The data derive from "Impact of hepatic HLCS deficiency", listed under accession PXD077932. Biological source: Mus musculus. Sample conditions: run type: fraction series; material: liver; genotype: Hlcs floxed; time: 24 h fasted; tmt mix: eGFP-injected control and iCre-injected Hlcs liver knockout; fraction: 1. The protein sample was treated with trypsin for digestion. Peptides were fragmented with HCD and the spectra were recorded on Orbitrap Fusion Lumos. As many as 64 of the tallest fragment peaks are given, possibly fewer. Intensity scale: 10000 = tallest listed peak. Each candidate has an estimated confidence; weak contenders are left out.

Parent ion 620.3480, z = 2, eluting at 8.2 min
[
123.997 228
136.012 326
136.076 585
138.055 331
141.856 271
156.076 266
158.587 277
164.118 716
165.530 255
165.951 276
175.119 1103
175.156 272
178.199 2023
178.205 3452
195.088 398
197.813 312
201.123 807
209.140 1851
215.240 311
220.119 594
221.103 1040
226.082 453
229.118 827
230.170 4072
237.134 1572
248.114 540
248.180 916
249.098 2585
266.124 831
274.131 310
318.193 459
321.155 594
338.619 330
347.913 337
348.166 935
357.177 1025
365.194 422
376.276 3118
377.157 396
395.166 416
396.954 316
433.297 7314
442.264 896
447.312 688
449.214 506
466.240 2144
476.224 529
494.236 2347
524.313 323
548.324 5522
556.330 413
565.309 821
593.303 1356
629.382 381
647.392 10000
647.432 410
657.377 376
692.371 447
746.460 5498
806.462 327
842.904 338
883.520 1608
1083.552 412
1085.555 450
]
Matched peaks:
y1+ +K[TMT6plex]: 376.276
y2+ +G: 433.297
y3+ +D: 548.324
y4+ +V: 647.392
y5+ +V: 746.460
y6+ +H: 883.520
y6++: 442.264
b2+ +VE: 229.118
b3+ +Q: 357.177
b4+ +H: 494.236
b5+ +V: 593.303
b6+ +V: 692.371
y4-H2O+: 629.382
b4-H2O+: 476.224
a2+: 201.123
a4+: 466.240
a5+: 565.309
int(HV-CO): 209.140
int(HV): 237.134
int(QH): 266.124
int(QHV): 365.194
int(EQH-H2O): 377.157
int(EQH): 395.166
whole tag: 230.170
Candidate sequences:
#1 VEQHVVDGK[TMT6plex] (confidence 0.99)
Modifications: a TMT 6/10/11-plex tag on K9
Elemental formula: C51[13C]4H91N14[15N]O17
Theoretical neutral mass: 1238.6822 Da
Precursor error: -0.6 ppm
Share of listed intensity explained: 68%
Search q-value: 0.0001
Species: Mus musculus
Neutral mass: 1238.681 Da
Residues whose order the peaks leave open: V1-E2